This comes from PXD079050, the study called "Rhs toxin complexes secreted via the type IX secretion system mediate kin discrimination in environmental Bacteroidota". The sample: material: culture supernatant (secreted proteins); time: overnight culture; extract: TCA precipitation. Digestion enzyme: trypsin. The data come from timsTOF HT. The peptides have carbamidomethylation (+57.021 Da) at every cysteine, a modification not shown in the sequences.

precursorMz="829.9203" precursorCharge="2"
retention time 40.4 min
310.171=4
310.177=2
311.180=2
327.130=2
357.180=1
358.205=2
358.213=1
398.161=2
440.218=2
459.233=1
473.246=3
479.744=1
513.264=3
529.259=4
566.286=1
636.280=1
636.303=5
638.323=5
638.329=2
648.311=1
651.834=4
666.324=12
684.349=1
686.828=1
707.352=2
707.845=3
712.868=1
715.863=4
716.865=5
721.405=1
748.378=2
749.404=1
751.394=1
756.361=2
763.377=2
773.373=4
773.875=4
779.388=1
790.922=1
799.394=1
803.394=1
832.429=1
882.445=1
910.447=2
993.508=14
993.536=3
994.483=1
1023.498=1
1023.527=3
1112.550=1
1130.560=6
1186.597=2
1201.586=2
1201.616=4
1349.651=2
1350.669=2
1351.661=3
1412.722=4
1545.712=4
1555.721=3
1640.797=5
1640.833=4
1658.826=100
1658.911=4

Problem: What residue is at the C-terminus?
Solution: K, lysine.

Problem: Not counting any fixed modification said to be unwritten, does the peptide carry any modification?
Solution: No modification to report.

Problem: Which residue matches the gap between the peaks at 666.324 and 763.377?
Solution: The spacing comes out at 97.053. That corresponds to proline (P), residue mass 97.053.

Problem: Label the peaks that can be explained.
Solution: 310.18 y2+ +YK; 473.25 y3+ +Y; 636.30 y4+ +Y; 993.51 y7+ +PFI; 1130.56 y8+ +H; 1201.62 y9+ +A; 651.83 y10++ +T; 715.86 y11++ +Q; 1545.71 y12+ +D; 773.37 y12++; 357.18 b3+ +IDQ; 529.26 b5+ +TA; 666.32 b6+ +H; 763.38 b7+ +P; 910.45 b8+ +F; 1023.53 b9+ +I; 1186.60 b10+ +Y; 1349.65 b11+ +Y; 1412.72 y11-H2O+; 707.35 y11-NH3++; 440.22 b4-H2O+; 648.31 b6-H2O+; 638.33 a6+; 882.45 a8+; 1658.83 prec+; 358.21 PFI internal; 773.88 y12++ iso1

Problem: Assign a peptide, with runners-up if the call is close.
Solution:
* IDQTAHPFIYYYK | 0.99

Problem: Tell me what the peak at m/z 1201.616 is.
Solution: The annotation at m/z 1201.616 is y9+, which stands for the last 9 residues (AHPFIYYYK), charge 1+.